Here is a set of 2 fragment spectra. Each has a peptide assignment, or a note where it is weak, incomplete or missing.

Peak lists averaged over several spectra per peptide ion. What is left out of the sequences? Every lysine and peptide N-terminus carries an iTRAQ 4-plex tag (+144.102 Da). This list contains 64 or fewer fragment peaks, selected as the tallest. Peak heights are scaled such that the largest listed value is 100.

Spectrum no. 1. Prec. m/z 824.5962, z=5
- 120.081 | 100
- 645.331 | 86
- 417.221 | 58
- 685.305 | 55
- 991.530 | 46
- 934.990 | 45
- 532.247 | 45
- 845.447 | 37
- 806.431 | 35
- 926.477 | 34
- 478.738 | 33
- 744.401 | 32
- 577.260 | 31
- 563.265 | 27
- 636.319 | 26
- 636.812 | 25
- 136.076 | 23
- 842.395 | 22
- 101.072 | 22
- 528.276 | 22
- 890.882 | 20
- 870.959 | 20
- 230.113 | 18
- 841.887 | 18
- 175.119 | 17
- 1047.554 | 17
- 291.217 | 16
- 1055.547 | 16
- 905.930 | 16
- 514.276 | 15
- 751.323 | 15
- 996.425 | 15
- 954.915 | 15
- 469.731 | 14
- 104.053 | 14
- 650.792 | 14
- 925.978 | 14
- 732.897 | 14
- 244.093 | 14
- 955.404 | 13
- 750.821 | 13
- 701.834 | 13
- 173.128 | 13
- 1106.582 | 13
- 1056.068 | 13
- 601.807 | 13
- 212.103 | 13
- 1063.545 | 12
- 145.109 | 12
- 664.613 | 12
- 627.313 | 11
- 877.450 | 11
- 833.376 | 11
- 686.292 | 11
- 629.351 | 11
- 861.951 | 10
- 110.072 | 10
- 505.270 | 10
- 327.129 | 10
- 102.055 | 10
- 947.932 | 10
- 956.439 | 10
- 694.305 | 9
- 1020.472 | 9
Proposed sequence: RAGAEGS[Phospho]SNVFSMFDQTQIQEFKEAFTVIDQNR, 55% / RAGAEGSS[Phospho]NVFSMFDQTQIQEFKEAFTVIDQNR, 40%
The doubt is over which residue is modified.
Fragment ions, taking the likeliest candidate:
101.072	Q immonium
102.055	E immonium
104.053	M immonium
120.081	F immonium
145.109	tag ion
175.119	y1
212.103	int. QT-H2O
230.113	int. QT
244.093	int. DQ
417.221	y3
478.738	b9-H3PO4++
528.276	b10-H3PO4++
532.247	y4
577.260	b10++
601.807	b11-H3PO4++
627.313	y5-H2O
629.351	b5
645.331	y5
650.792	b11++
685.305	b12-H2O++
694.305	b12++
732.897	y11++
744.401	y6
750.821	b13-H2O++
751.323	b13-NH3++
806.431	y12++
833.376	b14++
841.887	b15-H3PO4++
842.395	b15-H3PO4++ iso1
845.447	y7
861.951	y13-H2O++
870.959	y13++
890.882	b15++
905.930	b16-H3PO4++
925.978	y14-H2O++
926.477	y14-NH3++
934.990	y14++
954.915	b16++
955.404	b16++ iso1
991.530	y15++
996.425	b17-H2O++
1020.472	b18-H3PO4++
1055.547	y16++
1063.545	y9

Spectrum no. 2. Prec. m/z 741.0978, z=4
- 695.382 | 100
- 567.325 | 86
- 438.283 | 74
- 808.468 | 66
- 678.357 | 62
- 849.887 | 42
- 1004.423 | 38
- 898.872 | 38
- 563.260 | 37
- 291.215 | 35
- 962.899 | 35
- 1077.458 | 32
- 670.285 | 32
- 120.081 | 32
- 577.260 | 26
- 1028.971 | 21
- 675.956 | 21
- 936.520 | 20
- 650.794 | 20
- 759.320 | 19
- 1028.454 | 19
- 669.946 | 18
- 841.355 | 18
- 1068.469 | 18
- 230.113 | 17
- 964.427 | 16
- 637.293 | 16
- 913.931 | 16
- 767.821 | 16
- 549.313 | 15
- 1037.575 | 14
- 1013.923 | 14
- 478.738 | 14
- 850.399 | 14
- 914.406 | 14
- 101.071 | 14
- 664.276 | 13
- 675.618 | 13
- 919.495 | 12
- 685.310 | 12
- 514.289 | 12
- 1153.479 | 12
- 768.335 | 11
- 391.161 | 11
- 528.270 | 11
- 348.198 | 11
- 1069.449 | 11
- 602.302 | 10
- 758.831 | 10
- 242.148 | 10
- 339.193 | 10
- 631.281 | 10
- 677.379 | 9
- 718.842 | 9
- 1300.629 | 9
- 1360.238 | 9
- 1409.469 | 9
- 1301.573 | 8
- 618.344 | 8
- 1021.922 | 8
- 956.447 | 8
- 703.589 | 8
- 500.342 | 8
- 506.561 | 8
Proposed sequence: RAGAEGS[Phospho]SNVFSM[Oxidation]FDQTQIQEFK, 50% / RAGAEGSS[Phospho]NVFSM[Oxidation]FDQTQIQEFK, 50%
The doubt is over which residue is modified.
Fragment ions, taking the likeliest candidate:
101.071	Q immonium
120.081	F immonium
230.113	int. QT
242.148	int. QI
291.215	y1
339.193	y4-H2O++
348.198	y4++
391.161	int. FDQ
438.283	y2
478.738	b9-H3PO4++
528.270	b10-H3PO4++
549.313	y3-H2O
567.325	y3
577.260	b10++
650.794	b11++
677.379	y4-H2O
678.357	y4-NH3
685.310	b12-H2O++
695.382	y4
718.842	b13-H3PO4++
758.831	b13-H2O++
759.320	b13-NH3++
767.821	b13++
768.335	b13++ iso1
808.468	y5
841.355	b14++
849.887	b15-H3PO4++
850.399	b15-H3PO4++ iso1
898.872	b15++
919.495	y6-NH3
936.520	y6
962.899	b16++
964.427	b17-H3PO4++
1004.423	b17-H2O++
1028.454	b18-H3PO4++
1028.971	b18-H3PO4++ iso1
1037.575	y7
1077.458	b18++

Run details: Source organism: Mus musculus. Ion dissociation was performed by HCD.